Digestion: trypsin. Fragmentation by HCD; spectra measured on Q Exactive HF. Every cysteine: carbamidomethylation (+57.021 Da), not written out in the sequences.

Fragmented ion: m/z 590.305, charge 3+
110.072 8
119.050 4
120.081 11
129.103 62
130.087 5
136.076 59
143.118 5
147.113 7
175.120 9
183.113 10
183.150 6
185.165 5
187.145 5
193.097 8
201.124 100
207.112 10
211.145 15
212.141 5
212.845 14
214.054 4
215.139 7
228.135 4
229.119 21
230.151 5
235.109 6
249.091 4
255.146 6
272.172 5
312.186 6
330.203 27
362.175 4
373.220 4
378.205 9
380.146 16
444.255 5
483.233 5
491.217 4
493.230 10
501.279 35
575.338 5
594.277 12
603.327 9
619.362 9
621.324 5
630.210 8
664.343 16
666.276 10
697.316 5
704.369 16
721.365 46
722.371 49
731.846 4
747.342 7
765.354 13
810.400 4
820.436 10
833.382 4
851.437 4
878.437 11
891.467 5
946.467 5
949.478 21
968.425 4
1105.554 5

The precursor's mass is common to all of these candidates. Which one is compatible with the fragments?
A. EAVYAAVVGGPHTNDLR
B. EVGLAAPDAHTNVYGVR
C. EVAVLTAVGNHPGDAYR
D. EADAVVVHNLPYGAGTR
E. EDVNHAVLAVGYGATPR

E, that is, EDVNHAVLAVGYGATPR. How many b and y ions match? 3 for A, 3 for B, 3 for C, 3 for D and 14 for E.

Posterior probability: 0.98
Peaks accounted for:
110.072,immonium H
136.076,immonium Y
175.120,y1
228.135,int. AVG
255.146,y2-NH3
272.172,y2
373.220,y3
444.255,y4
501.279,y5
664.343,y6
666.276,b6
704.369,y14-H2O^2
721.365,y7
747.342,b7-H2O
765.354,b7
820.436,y8
878.437,b8
891.467,y9
949.478,b9
1105.554,b11